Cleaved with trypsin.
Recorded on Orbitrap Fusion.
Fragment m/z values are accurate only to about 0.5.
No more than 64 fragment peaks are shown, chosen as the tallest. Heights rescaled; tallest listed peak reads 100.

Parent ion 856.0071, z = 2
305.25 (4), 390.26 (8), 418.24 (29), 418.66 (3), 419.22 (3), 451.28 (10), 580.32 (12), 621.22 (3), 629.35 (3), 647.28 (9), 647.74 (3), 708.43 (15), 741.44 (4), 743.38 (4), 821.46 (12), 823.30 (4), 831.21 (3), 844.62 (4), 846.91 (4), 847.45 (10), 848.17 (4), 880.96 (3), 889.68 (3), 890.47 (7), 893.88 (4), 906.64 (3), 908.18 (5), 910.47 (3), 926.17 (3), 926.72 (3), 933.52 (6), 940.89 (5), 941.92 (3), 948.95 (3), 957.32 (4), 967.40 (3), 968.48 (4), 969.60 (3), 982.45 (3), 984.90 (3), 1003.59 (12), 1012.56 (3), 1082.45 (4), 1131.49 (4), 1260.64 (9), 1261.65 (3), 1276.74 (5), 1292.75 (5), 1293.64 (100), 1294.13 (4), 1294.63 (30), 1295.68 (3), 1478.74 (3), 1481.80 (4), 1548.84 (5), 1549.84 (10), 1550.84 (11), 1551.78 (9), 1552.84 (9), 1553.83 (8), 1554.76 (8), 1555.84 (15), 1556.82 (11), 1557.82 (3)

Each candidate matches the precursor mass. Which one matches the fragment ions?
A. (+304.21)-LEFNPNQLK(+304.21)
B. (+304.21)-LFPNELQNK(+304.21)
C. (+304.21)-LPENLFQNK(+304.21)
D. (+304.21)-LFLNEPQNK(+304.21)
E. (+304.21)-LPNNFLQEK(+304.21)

Result: E, (+304.21)-LPNNFLQEK(+304.21).

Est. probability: 99%
Assignments:
451.28	y1+
580.32	y2+
708.43	y3+
821.46	y4+
968.48	y5+
1293.64	y8+
647.28	y8++
418.24	b1+
629.35	b3+
743.38	b4+
890.47	b5+
1003.59	b6+
1131.49	b7+
1260.64	b8+
1276.74	y8-NH3+
390.26	a1+
969.60	y5+ isotope
1261.65	b8+ isotope